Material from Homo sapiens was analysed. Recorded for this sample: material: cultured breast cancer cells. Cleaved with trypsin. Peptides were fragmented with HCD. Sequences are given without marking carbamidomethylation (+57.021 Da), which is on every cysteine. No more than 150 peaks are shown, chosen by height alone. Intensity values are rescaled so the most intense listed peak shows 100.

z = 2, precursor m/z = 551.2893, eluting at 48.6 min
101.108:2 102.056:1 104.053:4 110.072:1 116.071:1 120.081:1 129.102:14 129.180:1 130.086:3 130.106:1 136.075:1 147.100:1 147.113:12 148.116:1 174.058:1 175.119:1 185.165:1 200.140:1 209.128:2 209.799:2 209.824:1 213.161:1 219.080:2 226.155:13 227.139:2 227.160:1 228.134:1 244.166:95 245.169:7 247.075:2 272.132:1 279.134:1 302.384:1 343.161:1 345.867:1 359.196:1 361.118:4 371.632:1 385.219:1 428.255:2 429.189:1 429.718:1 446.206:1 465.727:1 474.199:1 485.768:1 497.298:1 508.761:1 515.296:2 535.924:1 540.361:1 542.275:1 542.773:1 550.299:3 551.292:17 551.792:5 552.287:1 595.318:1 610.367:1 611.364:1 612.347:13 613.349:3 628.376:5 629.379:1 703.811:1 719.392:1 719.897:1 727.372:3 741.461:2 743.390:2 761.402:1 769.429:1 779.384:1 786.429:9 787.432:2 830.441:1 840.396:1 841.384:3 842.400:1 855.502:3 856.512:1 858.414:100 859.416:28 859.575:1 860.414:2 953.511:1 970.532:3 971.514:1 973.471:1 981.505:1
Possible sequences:
1) MDNLLRDPK, 99%
Mods: none
Formula: C46H80N14O15S
Theoretical neutral mass: 1100.5648 Da
Bonds covered: 8 of 8
Taxon: Homo sapiens
Measured neutral mass: 1100.564 Da
Residues whose order the peaks leave open: none
Peak identities: b7 858.414; y2 244.166; b7 iso1 859.416; parent^2+ 551.292; y1-18 129.102; y2-18 226.155; y1 147.113; y2 iso1 245.169; parent^2+ iso1 551.792; y5 628.376; b3 361.118; imm. M 104.053; y8 970.532; y7 855.502; y1-17 130.086; b7-17 841.384; b2 247.075; b7 iso2 860.414; imm. K 101.108; y4 515.296; b6 743.390; y6 741.461; y2-17 227.139; y7^2+ 428.255; a2 219.080; a4 446.206; b7-18 840.396; y5 iso1 629.379; b4 474.199; int. NL-28 200.140; y5-18 610.367; y7 iso1 856.512; y8-17 953.511; parent-17^2+ 542.773; int. LRD 385.219; y1 iso1 148.116; y3 359.196; y8^2+ 485.768; y2-18 iso1 227.160; y1-18 iso1 130.106; int. DNL 343.161; int. NL 228.134